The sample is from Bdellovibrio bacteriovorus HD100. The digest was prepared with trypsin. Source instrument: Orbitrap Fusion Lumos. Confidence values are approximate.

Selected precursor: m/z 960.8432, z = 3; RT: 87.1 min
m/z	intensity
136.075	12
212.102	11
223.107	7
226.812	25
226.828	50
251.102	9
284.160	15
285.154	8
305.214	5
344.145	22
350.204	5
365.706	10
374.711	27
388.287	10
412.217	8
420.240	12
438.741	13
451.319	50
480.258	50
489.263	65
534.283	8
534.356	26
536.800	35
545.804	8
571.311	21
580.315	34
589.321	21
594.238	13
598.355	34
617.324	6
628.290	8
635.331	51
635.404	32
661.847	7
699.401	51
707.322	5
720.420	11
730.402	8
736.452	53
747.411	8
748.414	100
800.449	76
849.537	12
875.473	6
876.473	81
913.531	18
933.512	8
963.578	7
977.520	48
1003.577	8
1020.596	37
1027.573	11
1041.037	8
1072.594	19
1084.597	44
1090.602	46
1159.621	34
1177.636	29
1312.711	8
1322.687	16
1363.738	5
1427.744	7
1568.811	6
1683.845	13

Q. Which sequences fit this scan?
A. [TMTpro]-DNTLQTISYLDDIGNLTTM[Oxidation]K[TMTpro]
Chance of being right: 99%
Runners-up: none found

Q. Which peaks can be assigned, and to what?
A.
y1: 451.319
y2: 598.355
y3: 699.401
y3²⁺: 350.204
y4: 800.449
y5: 913.531
y6: 1027.573
y7: 1084.597
y9: 1312.711
y10: 1427.744
b1: 420.240
b2: 534.283
b3: 635.331
b4: 748.414
b5: 876.473
b6: 977.520
b7: 1090.602
b8: 1177.636
b11: 1568.811
b12: 1683.845
y2-CH4SO: 534.356
y3-CH4SO: 635.404
y4-CH4SO: 736.452
y5-CH4SO: 849.537
y6-CH4SO: 963.578
y7-CH4SO: 1020.596
y10-CH4SO: 1363.738
b3-H2O: 617.324
b4-H2O: 730.402
b7-H2O: 1072.594
b8-H2O: 1159.621
b9-H2O: 1322.687
a4: 720.420
SY-CO internal: 223.107
SY internal: 251.102
IGN internal: 285.154
LDD internal: 344.145
immonium Y: 136.075
whole tag: 305.214

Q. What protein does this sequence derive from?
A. Outer membrane lipoprotein carrier protein (lolA, Q6MGT0), residues 169 to 188.

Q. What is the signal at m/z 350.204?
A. m/z 350.204 is identified as y3²⁺, representing the last 3 residues (TMK), charge 2+.